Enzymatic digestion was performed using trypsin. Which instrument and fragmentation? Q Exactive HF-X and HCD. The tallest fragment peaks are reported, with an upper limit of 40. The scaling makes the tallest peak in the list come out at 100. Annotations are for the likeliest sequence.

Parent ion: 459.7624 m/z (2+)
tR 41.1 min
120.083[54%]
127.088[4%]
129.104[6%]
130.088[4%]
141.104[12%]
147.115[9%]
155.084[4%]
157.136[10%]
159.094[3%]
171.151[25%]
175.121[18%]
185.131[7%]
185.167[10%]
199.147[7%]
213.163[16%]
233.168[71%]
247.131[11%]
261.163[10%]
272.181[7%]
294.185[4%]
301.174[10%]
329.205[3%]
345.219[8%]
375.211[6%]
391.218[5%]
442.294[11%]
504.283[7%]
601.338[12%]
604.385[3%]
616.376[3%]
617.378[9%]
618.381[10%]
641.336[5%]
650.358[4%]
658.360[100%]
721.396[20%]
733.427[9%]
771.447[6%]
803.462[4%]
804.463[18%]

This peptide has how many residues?
Residues: 8.

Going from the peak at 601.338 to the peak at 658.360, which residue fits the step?
The interval measures 57.022 and matches glycine (G), residue mass 57.021.

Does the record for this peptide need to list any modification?
No reportable modification.

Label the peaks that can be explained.
175.121 is y1 | 504.283 is y4 | 601.338 is y5 | 301.174 is y5²⁺ | 658.360 is y6 | 771.447 is y7 | 261.163 is b2 | 641.336 is y6-NH3 | 233.168 is a2 | 127.088 is int(GP-CO) | 155.084 is int(GP) | 120.083 is Imm-F

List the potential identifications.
{"FIGPSIER": "high"}

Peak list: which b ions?
b2.